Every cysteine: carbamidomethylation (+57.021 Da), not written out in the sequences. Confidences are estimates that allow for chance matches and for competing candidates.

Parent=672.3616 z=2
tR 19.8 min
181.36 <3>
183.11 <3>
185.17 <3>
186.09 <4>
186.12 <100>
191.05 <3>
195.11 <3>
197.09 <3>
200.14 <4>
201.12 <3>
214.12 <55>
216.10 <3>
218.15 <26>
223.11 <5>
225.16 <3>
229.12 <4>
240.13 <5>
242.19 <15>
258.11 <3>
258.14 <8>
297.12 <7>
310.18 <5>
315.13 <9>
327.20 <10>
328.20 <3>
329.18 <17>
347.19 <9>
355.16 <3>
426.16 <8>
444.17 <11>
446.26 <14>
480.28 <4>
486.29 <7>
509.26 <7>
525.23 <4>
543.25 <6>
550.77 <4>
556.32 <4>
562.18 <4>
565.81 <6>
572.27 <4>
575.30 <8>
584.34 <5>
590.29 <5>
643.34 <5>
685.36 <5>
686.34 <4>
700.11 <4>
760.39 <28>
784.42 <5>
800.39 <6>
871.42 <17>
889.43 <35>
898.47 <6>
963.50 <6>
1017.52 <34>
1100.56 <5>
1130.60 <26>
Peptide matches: {"NVLKEGQEVEAK": "99%"}
Theoretical neutral mass: 1342.7092 Da
Mass error: -0.4 ppm
Intensity explained: 81%
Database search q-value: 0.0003
Order not shown by the fragments: N1-V2, G6-Q7, A11-K12
Ions assigned: 186.09 internal GQ, 186.12 a2, 197.09 b2-NH3, 200.14 y2-H2O, 201.12 y2-NH3, 214.12 b2, 218.15 y2, 229.12 internal EV, 240.13 internal KE-H2O, 242.19 internal LK, 258.14 internal KE, 297.12 internal EGQ-H2O, 310.18 b3-NH3, 315.13 internal EGQ, 327.20 b3, 329.18 y3-H2O, 347.19 y3, 444.17 internal EGQE, 446.26 y4, 509.26 y9++, 565.81 y10++, 575.30 y5, 584.34 b5, 685.36 y6-H2O, 686.34 y6-NH3, 760.39 y7, 871.42 y8-H2O, 889.43 y8, 898.47 b8, 1017.52 y9, 1130.60 y10

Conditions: The proteins underwent trypsin digestion. Mass spectrometer Q Exactive, fragmentation HCD.